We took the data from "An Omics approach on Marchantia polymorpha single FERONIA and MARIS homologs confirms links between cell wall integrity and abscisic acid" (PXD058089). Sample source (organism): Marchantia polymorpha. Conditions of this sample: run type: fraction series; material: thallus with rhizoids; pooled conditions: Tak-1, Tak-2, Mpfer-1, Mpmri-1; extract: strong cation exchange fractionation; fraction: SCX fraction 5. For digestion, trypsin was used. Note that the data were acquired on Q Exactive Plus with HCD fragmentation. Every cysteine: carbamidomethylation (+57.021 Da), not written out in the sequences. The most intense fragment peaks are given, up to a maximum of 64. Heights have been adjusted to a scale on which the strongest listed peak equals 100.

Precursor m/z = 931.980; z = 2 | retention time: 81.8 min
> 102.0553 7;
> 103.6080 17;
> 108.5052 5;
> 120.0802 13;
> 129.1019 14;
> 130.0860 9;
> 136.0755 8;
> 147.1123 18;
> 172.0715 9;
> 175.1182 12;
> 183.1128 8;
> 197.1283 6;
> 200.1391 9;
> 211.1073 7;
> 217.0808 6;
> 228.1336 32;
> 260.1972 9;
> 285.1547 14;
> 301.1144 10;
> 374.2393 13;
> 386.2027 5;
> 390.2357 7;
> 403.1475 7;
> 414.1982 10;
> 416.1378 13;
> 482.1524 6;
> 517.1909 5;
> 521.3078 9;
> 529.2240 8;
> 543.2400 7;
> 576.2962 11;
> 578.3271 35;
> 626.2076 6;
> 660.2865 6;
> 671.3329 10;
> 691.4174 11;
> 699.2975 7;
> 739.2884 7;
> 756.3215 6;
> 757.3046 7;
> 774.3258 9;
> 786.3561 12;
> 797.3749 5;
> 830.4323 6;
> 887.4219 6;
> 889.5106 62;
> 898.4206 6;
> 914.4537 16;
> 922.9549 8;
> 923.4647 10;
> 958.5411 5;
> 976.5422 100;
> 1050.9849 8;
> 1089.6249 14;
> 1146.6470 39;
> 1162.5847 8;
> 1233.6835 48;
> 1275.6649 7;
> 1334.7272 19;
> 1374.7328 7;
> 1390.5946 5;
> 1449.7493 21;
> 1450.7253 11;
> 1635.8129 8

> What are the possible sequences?
INGEDTSGISPTLGFNIK (prob. 99%)

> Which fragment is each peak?
| m/z | ion |
|---|---|
| 102.0553 | imm(E) |
| 120.0802 | imm(F) |
| 129.1019 | y1-H2O |
| 130.0860 | y1-NH3 |
| 147.1123 | y1 |
| 172.0715 | internal-NG |
| 200.1391 | a2 |
| 211.1073 | b2-NH3 |
| 217.0808 | internal-DT |
| 228.1336 | b2 |
| 260.1972 | y2 |
| 285.1547 | b3 |
| 301.1144 | internal-NGE |
| 374.2393 | y3 |
| 386.2027 | a4 |
| 403.1475 | internal-GEDT |
| 414.1982 | b4 |
| 416.1378 | internal-NGED |
| 521.3078 | y4 |
| 529.2240 | b5 |
| 578.3271 | y5 |
| 691.4174 | y6 |
| 699.2975 | b7-H2O |
| 756.3215 | b8-H2O |
| 757.3046 | b8-NH3 |
| 774.3258 | b8 |
| 889.5106 | y8 |
| 923.4647 | precursor-NH3++ |
| 958.5411 | y9-H2O |
| 976.5422 | y9 |
| 1089.6249 | y10 |
| 1146.6470 | y11 |
| 1233.6835 | y12 |
| 1334.7272 | y13 |
| 1449.7493 | y14 |
| 1635.8129 | y16 |